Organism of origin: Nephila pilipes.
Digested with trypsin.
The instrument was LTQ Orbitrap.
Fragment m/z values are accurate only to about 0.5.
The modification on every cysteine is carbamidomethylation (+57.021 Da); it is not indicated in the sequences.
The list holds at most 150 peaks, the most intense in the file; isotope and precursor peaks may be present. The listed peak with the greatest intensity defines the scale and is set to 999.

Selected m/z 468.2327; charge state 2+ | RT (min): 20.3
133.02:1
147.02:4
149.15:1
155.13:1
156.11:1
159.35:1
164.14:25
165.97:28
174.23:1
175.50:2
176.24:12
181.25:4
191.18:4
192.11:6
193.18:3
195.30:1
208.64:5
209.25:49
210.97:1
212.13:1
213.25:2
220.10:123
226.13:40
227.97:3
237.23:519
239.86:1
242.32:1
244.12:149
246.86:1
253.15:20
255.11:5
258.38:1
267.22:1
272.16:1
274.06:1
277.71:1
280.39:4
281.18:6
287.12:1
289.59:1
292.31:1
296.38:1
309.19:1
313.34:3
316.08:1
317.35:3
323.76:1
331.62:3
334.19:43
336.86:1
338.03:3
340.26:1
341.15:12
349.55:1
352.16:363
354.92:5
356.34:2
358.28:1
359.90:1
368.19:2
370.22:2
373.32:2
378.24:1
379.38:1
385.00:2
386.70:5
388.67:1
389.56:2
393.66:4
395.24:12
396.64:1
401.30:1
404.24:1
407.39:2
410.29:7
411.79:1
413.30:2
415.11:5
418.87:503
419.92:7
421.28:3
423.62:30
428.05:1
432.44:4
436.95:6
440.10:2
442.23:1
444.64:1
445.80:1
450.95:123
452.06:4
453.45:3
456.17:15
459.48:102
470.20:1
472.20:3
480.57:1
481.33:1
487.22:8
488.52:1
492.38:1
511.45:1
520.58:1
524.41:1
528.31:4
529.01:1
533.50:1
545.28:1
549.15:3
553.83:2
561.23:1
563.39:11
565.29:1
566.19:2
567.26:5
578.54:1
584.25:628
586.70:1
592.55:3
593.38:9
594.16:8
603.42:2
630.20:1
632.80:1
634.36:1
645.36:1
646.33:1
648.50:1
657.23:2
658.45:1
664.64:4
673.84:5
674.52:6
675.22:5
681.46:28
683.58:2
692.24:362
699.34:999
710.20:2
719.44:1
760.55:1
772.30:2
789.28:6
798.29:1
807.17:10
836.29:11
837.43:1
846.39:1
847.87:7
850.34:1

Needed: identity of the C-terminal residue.
The residue is lysine (K).

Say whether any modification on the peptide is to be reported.
No, nothing to report.

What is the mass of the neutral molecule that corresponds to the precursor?
934.451 Da; that is (m/z − 1.00728) times 2.

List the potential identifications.
VHDPNEPK - confident

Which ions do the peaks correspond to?
  244.12 y2
  584.25 y5
  699.34 y6
  418.87 y7++
  237.23 b2
  352.16 b3
  692.24 b6
  226.13 y2-H2O
  681.46 y6-H2O
  220.10 b2-NH3
  334.19 b3-H2O
  209.25 a2
  459.48 parent-H2O++

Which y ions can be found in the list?
y2, y5, y6 and y7.

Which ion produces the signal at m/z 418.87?
m/z 418.87 represents y7++, namely the last 7 residues (HDPNEPK), charge 2+.